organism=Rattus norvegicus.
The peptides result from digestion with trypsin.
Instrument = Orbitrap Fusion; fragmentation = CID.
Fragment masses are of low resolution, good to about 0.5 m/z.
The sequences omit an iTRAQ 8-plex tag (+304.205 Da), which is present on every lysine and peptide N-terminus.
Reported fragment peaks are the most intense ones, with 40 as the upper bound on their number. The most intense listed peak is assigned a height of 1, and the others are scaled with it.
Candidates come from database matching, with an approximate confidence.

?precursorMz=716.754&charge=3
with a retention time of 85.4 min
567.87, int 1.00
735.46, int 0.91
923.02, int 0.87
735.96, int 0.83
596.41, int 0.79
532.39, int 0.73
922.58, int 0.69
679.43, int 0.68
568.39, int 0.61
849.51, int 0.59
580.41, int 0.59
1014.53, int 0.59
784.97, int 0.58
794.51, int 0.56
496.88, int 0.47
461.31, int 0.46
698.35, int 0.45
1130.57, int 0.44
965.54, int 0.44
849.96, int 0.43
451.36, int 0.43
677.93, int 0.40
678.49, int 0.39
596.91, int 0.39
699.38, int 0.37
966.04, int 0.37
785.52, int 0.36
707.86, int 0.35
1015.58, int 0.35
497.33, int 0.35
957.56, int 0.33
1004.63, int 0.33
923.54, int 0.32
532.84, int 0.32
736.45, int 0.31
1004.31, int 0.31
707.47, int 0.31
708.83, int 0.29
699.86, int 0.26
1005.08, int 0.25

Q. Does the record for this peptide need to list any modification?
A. None.

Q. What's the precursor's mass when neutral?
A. That works out to 2147.240 Da: (m/z − 1.00728) × 3.

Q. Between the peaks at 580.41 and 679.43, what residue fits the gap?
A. The gap comes to 99.02. The residue that fits is valine (V), residue mass 99.07.

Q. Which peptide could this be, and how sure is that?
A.
- KALAAAGYDVEK | 99%

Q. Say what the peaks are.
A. y1 (451.36) | y2 (580.41) | y3 (679.43) | y4 (794.51) | y5 (957.56) | y6 (1014.53) | b3 2+ (461.31) | b4 2+ (496.88) | b5 2+ (532.39) | b6 2+ (567.87) | b7 2+ (596.41) | b8 2+ (677.93) | b9 2+ (735.46) | b10 2+ (784.97) | b11 2+ (849.51) | y6 13C (1015.58)